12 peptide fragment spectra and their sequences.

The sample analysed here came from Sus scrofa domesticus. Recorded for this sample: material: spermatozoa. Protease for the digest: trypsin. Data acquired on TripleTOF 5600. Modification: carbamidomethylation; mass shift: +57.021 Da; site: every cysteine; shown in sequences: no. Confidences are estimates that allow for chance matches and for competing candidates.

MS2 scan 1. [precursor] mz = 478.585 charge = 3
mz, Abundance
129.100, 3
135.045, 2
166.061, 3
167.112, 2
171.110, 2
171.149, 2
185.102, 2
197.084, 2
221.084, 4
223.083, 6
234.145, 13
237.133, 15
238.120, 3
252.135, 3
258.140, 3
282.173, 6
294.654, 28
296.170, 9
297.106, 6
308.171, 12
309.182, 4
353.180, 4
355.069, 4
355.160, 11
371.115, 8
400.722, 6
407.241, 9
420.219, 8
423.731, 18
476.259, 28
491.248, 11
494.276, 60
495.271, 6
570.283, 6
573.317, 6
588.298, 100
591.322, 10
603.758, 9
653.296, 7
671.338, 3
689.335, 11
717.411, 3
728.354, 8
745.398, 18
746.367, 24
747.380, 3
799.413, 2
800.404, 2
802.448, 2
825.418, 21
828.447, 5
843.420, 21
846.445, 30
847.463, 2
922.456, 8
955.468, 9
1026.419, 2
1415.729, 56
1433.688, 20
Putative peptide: VHAVSPPGTPAGESK
Certainty: 99%
Molecular formula: C62H100N18O21
Intensity explained: 71%
From protein: 14 kDa phosphohistidine phosphatase (PHPT1, P59083)
Position in protein: 28-42
Order not shown by the fragments: V1-H2, A11-E13, S14-K15
Interpreted peaks: 234.145 (y2), 237.133 (b2), 252.135 (int PPG), 294.654 (y6(2+)), 296.170 (b6(2+)), 308.171 (b3), 353.180 (int PPGT), 355.160 (int PAGE), 407.241 (b4), 423.731 (b9(2+)), 476.259 (b5-H2O), 491.248 (y5), 494.276 (b5), 570.283 (y6-H2O), 573.317 (b6-H2O), 588.298 (y6), 591.322 (b6), 671.338 (y7-H2O), 689.335 (y7), 728.354 (y8-H2O), 745.398 (b8), 746.367 (y8), 825.418 (y9-H2O), 828.447 (b9-H2O), 843.420 (y9), 846.445 (b9), 922.456 (y10-H2O)

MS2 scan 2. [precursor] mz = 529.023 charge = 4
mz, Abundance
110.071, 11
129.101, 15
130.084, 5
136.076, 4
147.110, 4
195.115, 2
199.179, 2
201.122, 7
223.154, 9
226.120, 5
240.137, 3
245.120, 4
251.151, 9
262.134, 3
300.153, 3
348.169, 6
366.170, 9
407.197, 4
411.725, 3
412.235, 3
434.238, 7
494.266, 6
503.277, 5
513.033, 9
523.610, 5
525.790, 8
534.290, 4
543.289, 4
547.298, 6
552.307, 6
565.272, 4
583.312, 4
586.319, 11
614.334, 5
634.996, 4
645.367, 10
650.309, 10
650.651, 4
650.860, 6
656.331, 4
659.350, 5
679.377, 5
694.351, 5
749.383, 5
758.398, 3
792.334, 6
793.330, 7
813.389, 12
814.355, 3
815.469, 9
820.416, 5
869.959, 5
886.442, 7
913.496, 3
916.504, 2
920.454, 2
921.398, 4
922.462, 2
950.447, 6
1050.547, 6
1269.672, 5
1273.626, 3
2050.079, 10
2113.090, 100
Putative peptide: HLDKAEKDILHYM(ox)QIDK
Certainty: 99%
Molecular formula: C93H149N25O29S
Intensity explained: 59%
From protein: Hyaluronidase (SPAM1, A0A8D0XRK2)
Position in protein: 123-139
Order not shown by the fragments: A5-E6, D8-I9, Q14-D16
Interpreted peaks: 110.071 (imm H), 130.084 (y1-NH3), 136.076 (imm Y), 223.154 (a2), 251.151 (b2), 348.169 (b3-H2O), 407.197 (y6(2+)), 411.725 (b7(2+)), 434.238 (b11(3+)), 494.266 (b4), 503.277 (y4), 525.790 (b9(2+)), 547.298 (b5-H2O), 583.312 (y14(3+)), 586.319 (y5-CH4SO), 650.309 (y5), 650.860 (b11(2+)), 656.331 (b16(3+)), 659.350 (y16(3+)), 694.351 (b6), 749.383 (y6-CH4SO), 813.389 (y6), 886.442 (y7-CH4SO), 920.454 (b8-NH3), 950.447 (y7), 1050.547 (b9), 1273.626 (y10-H2O), 2113.090 (p)

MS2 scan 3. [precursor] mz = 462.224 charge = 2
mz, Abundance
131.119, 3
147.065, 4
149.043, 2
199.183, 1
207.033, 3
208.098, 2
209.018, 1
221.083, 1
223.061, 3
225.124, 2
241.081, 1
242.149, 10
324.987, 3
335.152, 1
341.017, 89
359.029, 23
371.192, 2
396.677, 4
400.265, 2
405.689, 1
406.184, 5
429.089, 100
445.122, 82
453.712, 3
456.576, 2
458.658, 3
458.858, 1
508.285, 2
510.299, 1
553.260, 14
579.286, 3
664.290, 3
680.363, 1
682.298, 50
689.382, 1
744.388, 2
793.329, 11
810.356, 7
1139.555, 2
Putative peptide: LQEFACR
Certainty: 99%
Molecular formula: C39H62N12O12S
Intensity explained: 25%
Order not shown by the fragments: C6-R7
Interpreted peaks: 225.124 (b2-NH3), 242.149 (b2), 335.152 (y2), 371.192 (b3), 396.677 (y6-H2O(2+)), 405.689 (y6(2+)), 406.184 (y3), 453.712 (p-NH3(2+)), 553.260 (y4), 664.290 (y5-H2O), 682.298 (y5), 793.329 (y6-NH3), 810.356 (y6)

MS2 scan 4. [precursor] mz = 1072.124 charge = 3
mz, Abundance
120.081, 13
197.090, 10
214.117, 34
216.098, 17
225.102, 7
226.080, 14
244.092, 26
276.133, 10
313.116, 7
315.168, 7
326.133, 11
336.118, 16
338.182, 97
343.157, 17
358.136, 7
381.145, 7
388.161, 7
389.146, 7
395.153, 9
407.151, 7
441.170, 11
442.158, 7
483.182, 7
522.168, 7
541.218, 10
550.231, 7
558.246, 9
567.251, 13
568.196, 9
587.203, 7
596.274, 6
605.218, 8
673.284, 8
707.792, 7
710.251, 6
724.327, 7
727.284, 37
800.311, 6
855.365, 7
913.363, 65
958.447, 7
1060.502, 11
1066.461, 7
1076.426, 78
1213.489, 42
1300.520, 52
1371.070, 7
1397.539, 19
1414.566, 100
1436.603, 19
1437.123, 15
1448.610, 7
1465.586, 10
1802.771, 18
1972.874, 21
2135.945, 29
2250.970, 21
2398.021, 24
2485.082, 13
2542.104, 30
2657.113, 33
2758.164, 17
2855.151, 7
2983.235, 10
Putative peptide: VNENTDGSFDYGIFQINSHYWCNDYR
Certainty: 99%
Molecular formula: C142H192N38O47S
Intensity explained: 86%
From protein: Lysozyme like 6 (LYZL6, A0A8D0MBH6)
Position in protein: 62-87
Order not shown by the fragments: V1-N2, F14-I16, N23-D24, Y25-R26
Interpreted peaks: 120.081 (imm F), 197.090 (b2-NH3), 214.117 (b2), 216.098 (int NT), 226.080 (int NE-H2O), 244.092 (int NE), 276.133 (int FQ), 315.168 (a3), 326.133 (b3-NH3), 336.118 (int DYG), 338.182 (y2), 343.157 (b3), 358.136 (int NEN), 388.161 (int SHY), 541.218 (b5-NH3), 550.231 (y4-NH3), 558.246 (b5), 567.251 (y4), 673.284 (b6), 707.792 (y10(2+)), 710.251 (y5-NH3), 727.284 (y5), 800.311 (b8-NH3), 913.363 (y6), 958.447 (y14(2+)), 1066.461 (p-NH3(3+)), 1076.426 (y7), 1213.489 (y8), 1300.520 (y9), 1371.070 (y22-NH3(2+)), 1397.539 (y10-NH3), 1414.566 (y10), 1436.603 (y23(2+)), 1802.771 (y13), 1972.874 (y15), 2135.945 (y16), 2250.970 (y17), 2398.021 (y18), 2485.082 (y19), 2542.104 (y20), 2657.113 (y21), 2758.164 (y22), 2855.151 (y23-NH3), 2983.235 (y24-H2O)

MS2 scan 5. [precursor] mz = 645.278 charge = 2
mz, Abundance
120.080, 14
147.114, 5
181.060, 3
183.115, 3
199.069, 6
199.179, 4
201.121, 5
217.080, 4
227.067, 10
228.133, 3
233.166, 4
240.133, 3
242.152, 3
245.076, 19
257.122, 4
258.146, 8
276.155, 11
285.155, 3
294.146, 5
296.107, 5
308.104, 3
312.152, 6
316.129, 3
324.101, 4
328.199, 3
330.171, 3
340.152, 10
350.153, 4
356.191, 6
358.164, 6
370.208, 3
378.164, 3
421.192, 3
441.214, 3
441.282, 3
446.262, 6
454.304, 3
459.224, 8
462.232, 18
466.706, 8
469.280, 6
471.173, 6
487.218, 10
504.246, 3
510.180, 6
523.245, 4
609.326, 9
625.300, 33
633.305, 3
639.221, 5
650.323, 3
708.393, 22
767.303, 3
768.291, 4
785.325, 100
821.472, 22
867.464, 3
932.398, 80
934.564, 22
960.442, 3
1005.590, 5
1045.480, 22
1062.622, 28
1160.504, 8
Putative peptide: EDLFCYWEK
Certainty: 99%
Molecular formula: C60H80N12O18S
Intensity explained: 66%
Order not shown by the fragments: none
Interpreted peaks: 120.080 (imm F), 147.114 (y1), 217.080 (a2), 227.067 (b2-H2O), 245.076 (b2), 258.146 (y2-H2O), 276.155 (y2), 296.107 (int CY-CO), 308.104 (int FC), 316.129 (int WE), 324.101 (int CY), 330.171 (a3), 340.152 (b3-H2O), 350.153 (int YW), 358.164 (b3), 421.192 (int LFC), 462.232 (y3), 466.706 (y6(2+)), 471.173 (int FCY), 487.218 (b4-H2O), 510.180 (int CYW), 523.245 (y7(2+)), 625.300 (y4), 639.221 (int CYWE), 767.303 (y5-H2O), 768.291 (y5-NH3), 785.325 (y5), 932.398 (y6), 1045.480 (y7), 1160.504 (y8)

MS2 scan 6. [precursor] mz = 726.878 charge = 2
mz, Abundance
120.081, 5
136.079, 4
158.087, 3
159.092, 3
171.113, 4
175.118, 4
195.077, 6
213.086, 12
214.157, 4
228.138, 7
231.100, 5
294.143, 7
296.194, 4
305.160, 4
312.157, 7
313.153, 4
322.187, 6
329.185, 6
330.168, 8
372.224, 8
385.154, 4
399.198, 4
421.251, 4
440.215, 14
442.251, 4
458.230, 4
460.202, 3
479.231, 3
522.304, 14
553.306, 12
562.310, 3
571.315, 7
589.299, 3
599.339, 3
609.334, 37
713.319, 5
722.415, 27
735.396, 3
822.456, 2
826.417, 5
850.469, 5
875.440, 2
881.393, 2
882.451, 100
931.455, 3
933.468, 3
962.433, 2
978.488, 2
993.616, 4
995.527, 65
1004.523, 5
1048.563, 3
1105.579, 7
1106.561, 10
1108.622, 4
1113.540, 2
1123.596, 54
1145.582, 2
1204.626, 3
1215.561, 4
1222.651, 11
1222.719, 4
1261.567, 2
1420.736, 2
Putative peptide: ETVQLCLSTVFR
Certainty: 99%
Molecular formula: C63H105N17O20S
Intensity explained: 78%
From protein: Leucine zipper protein 2 (LUZP2, A0A8D0WZU1)
Position in protein: 208-219
Order not shown by the fragments: E1-T2
Interpreted peaks: 120.081 (imm F), 175.118 (y1), 213.086 (b2-H2O), 231.100 (b2), 305.160 (y2-NH3), 312.157 (b3-H2O), 322.187 (y2), 329.185 (int TVQ), 330.168 (b3), 421.251 (y3), 440.215 (b4-H2O), 458.230 (b4), 522.304 (y4), 553.306 (b5-H2O), 562.310 (y9(2+)), 571.315 (b5), 609.334 (y5), 713.319 (b6-H2O), 722.415 (y6), 826.417 (b7-H2O), 882.451 (y7), 931.455 (b8), 978.488 (y8-NH3), 995.527 (y8), 1105.579 (y9-H2O), 1106.561 (y9-NH3), 1113.540 (b10-H2O), 1123.596 (y9), 1222.651 (y10)

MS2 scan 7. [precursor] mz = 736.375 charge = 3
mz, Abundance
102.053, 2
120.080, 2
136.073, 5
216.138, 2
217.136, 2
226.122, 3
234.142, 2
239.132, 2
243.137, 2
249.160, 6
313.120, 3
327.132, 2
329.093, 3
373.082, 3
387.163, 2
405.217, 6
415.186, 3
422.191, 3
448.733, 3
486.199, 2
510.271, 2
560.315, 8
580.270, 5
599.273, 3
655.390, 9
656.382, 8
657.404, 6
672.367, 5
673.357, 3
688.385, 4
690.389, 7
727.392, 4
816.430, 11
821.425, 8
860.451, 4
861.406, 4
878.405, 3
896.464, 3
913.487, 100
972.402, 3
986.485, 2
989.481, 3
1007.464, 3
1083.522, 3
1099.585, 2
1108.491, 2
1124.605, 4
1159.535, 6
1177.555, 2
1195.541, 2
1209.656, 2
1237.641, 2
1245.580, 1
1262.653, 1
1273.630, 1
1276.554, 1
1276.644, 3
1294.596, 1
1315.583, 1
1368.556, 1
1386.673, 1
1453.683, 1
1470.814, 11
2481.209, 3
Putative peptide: YLQATLMGETSVPQQTNLGR
Certainty: 90%
Molecular formula: C94H155N27O32S
Intensity explained: 58%
Order not shown by the fragments: Y1-Q3, A4-L6, G8-T10, S11-V12, T16-R20
Interpreted peaks: 136.073 (imm Y), 249.160 (a2), 405.217 (b3), 448.733 (y8-NH3(2+)), 560.315 (y5), 672.367 (b6-H2O), 673.357 (b6-NH3), 688.385 (y6), 690.389 (b6), 816.430 (y7), 821.425 (b7), 861.406 (b8-NH3), 896.464 (y8-NH3), 913.487 (y8), 989.481 (b9-H2O), 1099.585 (y10), 1177.555 (b11-H2O), 1276.644 (b12-H2O), 1386.673 (y13)

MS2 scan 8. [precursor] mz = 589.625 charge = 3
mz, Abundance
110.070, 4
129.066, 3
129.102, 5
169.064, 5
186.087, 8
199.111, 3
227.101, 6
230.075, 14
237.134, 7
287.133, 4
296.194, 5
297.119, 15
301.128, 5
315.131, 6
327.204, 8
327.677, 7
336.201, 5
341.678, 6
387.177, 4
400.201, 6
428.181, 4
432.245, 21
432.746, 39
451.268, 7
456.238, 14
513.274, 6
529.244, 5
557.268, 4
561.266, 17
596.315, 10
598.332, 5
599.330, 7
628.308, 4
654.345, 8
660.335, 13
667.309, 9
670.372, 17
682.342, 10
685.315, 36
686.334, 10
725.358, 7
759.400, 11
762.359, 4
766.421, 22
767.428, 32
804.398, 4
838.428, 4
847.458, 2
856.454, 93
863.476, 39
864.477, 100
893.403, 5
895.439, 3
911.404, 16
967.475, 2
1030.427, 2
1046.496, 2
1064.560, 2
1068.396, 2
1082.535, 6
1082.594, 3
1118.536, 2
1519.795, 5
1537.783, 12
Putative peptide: GGDPTKEPEPVVHYEI
Certainty: 90%
Molecular formula: C79H119N19O27
Intensity explained: 39%
Order not shown by the fragments: G1-D3, P4-T5, K6-E7, P8-E9, H13-I16
Interpreted peaks: 110.070 (imm H), 230.075 (b3), 296.194 (int PVV), 327.204 (int PTK), 336.201 (int VVH), 428.181 (b5), 561.266 (y4), 596.315 (int PVVHY), 660.335 (y5), 667.309 (b7-H2O), 682.342 (int PTKEPE), 685.315 (b7), 725.358 (int PVVHYE), 759.400 (y6), 856.454 (y7), 893.403 (b9-H2O), 911.404 (b9), 967.475 (y8-H2O), 1082.535 (y9), 1519.795 (y13-H2O), 1537.783 (y13)

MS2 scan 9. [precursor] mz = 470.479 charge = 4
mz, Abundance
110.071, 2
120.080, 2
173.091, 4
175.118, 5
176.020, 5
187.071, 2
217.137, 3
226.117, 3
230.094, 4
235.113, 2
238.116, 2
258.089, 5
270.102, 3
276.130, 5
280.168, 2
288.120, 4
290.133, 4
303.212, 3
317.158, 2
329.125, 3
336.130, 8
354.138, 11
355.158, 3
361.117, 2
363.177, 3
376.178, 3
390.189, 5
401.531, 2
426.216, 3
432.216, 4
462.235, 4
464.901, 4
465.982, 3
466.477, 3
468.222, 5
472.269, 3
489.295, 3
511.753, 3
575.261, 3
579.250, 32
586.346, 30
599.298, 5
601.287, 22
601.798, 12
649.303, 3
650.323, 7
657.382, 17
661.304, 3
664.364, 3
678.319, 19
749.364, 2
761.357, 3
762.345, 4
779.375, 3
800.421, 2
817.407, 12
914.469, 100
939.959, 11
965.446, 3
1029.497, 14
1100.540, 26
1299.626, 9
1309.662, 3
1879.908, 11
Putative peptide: SEHPQVTADPCAPWKR
Certainty: 99%
Molecular formula: C81H123N25O25S
Intensity explained: 74%
Order not shown by the fragments: S1-H3, P4-Q5
Interpreted peaks: 110.071 (imm H), 173.091 (int TA), 175.118 (y1), 187.071 (int AD), 226.117 (int PQ), 230.094 (int PC-CO), 258.089 (int PC), 288.120 (int TAD), 290.133 (b5(2+)), 303.212 (y2), 329.125 (int PCA), 336.130 (b3-H2O), 354.138 (b3), 363.177 (int HPQ), 390.189 (b7(2+)), 465.982 (p-H2O(4+)), 472.269 (y3-NH3), 489.295 (y3), 579.250 (b5), 586.346 (y4), 601.287 (y10(2+)), 650.323 (a6), 657.382 (y5), 661.304 (b6-NH3), 678.319 (b6), 761.357 (b7-H2O), 762.345 (b7-NH3), 779.375 (b7), 817.407 (y6), 914.469 (y7), 965.446 (b9), 1029.497 (y8), 1100.540 (y9)

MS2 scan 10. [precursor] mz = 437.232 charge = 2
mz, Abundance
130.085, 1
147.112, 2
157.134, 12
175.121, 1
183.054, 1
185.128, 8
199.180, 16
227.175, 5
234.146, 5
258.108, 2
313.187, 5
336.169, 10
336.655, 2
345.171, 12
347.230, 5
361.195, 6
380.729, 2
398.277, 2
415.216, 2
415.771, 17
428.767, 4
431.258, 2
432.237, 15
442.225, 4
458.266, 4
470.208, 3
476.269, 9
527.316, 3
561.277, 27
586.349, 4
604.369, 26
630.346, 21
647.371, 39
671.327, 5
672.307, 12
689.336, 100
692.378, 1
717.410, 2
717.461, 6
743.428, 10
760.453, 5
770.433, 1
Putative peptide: AIQEAWR
Certainty: 98%
Molecular formula: C39H60N12O11
Intensity explained: 53%
Order not shown by the fragments: A1-I2
Interpreted peaks: 157.134 (a2), 175.121 (y1), 185.128 (b2), 258.108 (int QE), 313.187 (b3), 336.169 (y5-H2O(2+)), 336.655 (y5-NH3(2+)), 345.171 (y5(2+)), 361.195 (y2), 432.237 (y3), 442.225 (b4), 561.277 (y4), 671.327 (y5-H2O), 672.307 (y5-NH3), 689.336 (y5)

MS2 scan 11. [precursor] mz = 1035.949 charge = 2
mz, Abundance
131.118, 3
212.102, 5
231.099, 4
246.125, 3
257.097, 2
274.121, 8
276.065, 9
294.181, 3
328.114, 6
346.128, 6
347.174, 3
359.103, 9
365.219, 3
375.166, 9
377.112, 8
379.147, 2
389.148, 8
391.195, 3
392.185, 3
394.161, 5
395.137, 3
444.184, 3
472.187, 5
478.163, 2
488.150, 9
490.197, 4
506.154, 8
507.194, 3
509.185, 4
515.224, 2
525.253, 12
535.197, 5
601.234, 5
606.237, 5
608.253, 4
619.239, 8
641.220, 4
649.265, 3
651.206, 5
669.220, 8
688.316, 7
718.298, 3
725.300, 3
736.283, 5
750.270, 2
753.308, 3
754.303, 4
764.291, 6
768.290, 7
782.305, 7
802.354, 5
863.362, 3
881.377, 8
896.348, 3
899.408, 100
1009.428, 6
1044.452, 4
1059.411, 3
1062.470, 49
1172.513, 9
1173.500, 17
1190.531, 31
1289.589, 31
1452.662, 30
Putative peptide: ICDTEYVQYPNYCAFK
Certainty: 99%
Molecular formula: C93H131N21O29S2
Intensity explained: 82%
Order not shown by the fragments: I1-C2, F15-K16
Interpreted peaks: 212.102 (int PN), 231.099 (int TE), 246.125 (a2), 274.121 (b2), 276.065 (int CD), 294.181 (y2), 328.114 (int DTE-H2O), 346.128 (int DTE), 359.103 (int CDT-H2O), 365.219 (y3), 375.166 (int YPN), 377.112 (int CDT), 389.148 (b3), 391.195 (int YVQ), 394.161 (int TEY), 395.137 (int YCA), 472.187 (b4-H2O), 490.197 (b4), 506.154 (int CDTE), 509.185 (int DTEY), 525.253 (y4), 535.197 (int PNYC), 601.234 (b5-H2O), 606.237 (int PNYCA), 619.239 (b5), 688.316 (y5), 753.308 (int PNYCAF), 754.303 (a6), 764.291 (b6-H2O), 782.305 (b6), 802.354 (y6), 863.362 (b7-H2O), 881.377 (b7), 899.408 (y7), 1009.428 (b8), 1062.470 (y8), 1173.500 (y9-NH3), 1190.531 (y9), 1289.589 (y10), 1452.662 (y11)

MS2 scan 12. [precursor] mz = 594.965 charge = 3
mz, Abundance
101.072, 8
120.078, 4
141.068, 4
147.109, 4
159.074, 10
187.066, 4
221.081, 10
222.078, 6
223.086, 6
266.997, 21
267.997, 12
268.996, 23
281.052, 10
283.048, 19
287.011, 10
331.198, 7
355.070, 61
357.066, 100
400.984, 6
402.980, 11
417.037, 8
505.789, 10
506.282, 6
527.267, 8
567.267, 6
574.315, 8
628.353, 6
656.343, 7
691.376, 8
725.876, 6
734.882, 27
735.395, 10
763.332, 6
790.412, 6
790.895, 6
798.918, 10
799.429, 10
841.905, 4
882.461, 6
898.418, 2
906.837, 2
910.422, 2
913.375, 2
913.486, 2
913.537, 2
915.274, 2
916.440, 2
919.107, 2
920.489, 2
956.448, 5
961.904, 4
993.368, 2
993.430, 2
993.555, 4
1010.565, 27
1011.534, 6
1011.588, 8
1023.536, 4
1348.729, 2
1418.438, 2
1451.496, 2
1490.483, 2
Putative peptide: DAQSSFHPERPISPSK
Certainty: 90%
Molecular formula: C77H119N23O26
Intensity explained: 22%
Order not shown by the fragments: D1-A2, S5-F6, P8-S13, P14-K16
Interpreted peaks: 101.072 (imm Q), 159.074 (a2), 331.198 (y3), 505.789 (y9(2+)), 574.315 (y10(2+)), 691.376 (y12(2+)), 725.876 (y13-H2O(2+)), 734.882 (y13(2+)), 798.918 (y14(2+)), 993.555 (y9-NH3), 1010.565 (y9)